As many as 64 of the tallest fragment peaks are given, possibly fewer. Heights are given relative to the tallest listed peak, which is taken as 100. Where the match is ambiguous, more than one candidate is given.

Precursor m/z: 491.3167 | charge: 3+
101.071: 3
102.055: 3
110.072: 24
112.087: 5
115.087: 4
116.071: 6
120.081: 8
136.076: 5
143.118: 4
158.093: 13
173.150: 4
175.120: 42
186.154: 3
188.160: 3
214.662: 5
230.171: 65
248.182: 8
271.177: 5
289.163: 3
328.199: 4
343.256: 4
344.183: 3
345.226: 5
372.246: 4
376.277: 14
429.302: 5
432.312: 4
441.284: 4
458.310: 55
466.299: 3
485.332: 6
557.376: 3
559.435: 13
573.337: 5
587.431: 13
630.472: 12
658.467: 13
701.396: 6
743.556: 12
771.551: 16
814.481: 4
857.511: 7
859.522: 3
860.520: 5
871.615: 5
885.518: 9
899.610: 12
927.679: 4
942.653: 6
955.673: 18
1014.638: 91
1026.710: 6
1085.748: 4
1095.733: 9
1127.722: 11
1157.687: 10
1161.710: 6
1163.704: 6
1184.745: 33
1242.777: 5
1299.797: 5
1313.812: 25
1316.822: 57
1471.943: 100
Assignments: 175.120 y1+, 345.226 y3+, 458.310 y4+, 573.337 y5+, 701.396 y6+, 814.481 y7+, 885.518 y8+, 587.431 b1+, 658.467 b2+, 771.551 b3+, 899.610 b4+, 1014.638 b5+, 1127.722 b6+, 1184.745 b7+, 158.093 y1-NH3+, 271.177 y2-NH3+, 328.199 y3-NH3+, 441.284 y4-NH3+, 559.435 a1+, 630.472 a2+, 743.556 a3+, 871.615 a4+, 1471.943 precursor+, 101.071 imm(Q), 112.087 imm(R-NH3), 230.171 whole tag
Likeliest peptide: (+229.16)-K(+229.16)ALQDLGLR
Confidence: firm
Could also be: -
Mods: a TMT 6/10/11-plex tag on the N-terminus and a TMT 6/10/11-plex tag on K1 | Error: -0.4 ppm | Order not shown by the fragments: none

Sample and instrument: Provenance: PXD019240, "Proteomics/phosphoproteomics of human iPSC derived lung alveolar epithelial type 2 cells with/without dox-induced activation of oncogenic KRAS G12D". The sample derives from Homo sapiens. Sample conditions: strain: iPSC line with NKX2-1 GFP and SFTPC tdTomato reporters; material: iPSC-derived alveolar epithelial type 2 cells; genotype: doxycycline-inducible KRAS G12D in AAVS1; extract: whole proteome; tmt mix: doxycycline vs vehicle. Cleaved with trypsin. MS used: Q Exactive HF-X. Note that fragments of known charge are reported as if singly charged.